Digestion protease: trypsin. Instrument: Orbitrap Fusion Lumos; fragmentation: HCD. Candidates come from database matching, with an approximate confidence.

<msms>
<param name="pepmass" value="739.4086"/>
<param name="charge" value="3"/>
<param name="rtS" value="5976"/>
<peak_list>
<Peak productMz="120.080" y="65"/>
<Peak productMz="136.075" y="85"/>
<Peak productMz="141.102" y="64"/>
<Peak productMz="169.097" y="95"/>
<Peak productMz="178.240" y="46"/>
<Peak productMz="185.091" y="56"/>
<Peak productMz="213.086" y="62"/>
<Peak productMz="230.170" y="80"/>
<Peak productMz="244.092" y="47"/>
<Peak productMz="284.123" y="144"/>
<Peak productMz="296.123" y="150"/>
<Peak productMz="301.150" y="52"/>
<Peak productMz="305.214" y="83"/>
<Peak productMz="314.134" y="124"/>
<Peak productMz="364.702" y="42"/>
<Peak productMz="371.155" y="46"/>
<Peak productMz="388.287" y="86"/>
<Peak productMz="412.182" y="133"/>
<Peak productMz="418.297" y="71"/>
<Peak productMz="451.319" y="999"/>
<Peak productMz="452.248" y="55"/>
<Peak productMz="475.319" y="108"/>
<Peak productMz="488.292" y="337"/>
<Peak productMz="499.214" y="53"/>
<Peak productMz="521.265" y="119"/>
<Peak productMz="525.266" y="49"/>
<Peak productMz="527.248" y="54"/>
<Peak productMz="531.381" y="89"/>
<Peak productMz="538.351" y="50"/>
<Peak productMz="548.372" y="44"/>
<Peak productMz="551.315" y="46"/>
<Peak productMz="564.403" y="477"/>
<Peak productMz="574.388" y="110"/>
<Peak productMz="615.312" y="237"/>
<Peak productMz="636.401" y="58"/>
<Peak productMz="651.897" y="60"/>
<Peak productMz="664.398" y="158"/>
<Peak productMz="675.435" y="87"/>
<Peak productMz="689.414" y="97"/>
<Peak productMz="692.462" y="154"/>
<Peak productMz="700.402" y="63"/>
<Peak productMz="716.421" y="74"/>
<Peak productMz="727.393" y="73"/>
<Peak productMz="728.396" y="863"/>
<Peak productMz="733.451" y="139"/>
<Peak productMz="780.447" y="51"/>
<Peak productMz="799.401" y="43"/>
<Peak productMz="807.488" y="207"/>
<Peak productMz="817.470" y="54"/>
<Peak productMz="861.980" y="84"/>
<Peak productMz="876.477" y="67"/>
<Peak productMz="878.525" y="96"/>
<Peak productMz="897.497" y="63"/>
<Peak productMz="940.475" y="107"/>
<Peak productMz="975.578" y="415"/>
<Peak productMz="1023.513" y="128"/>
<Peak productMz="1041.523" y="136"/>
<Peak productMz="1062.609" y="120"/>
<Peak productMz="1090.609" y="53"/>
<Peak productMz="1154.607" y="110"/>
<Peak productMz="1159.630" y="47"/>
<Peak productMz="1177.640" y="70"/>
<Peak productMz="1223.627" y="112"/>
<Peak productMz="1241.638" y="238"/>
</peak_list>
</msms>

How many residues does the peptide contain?
14 residues in total.

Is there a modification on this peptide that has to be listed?
Yes, the peptide carries a TMTpro tag on the N-terminus, oxidation on M1 and a TMTpro tag on K14.

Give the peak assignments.
451.319 (y1 +K[TMTpro]), 564.403 (y2 +L), 692.462 (y3 +Q), 807.488 (y4 +D), 878.525 (y5 +A), 975.578 (y6 +P), 488.292 (y6++), 1062.609 (y7 +S), 452.248 (b1 +[TMTpro]-M[Oxidation]), 615.312 (b2 +Y), 728.396 (b3 +L), 940.475 (b5 +PD), 1041.523 (b6 +T), 1154.607 (b7 +L), 1241.638 (b8 +S), 675.435 (y3-NH3), 551.315 (b2-CH4SO), 664.398 (b3-CH4SO), 876.477 (b5-CH4SO), 1023.513 (b6-H2O), 1090.609 (b7-CH4SO), 1177.640 (b8-CH4SO), 1223.627 (b8-H2O), 700.402 (a3), 141.102 (PA-CO internal), 169.097 (PA internal), 185.091 (SP internal), 213.086 (PD internal), 244.092 (DQ internal), 284.123 (PAD internal), 296.123 (PDT-H2O internal), 314.134 (PDT internal), 371.155 (SPAD internal), 412.182 (PADQ internal), 525.266 (PADQL internal), 136.075 (imm Y), 305.214 (whole tag)

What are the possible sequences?
[TMTpro]-M[Oxidation]YLPDTLSPADQLK[TMTpro]
Confidence: 99%

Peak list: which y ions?
y1, y2, y3, y4, y5, y6 and y7.

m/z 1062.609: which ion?
The signal at m/z 1062.609 is annotated y7: the last 7 residues (SPADQLK), charge 1+.

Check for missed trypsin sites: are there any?
There are none.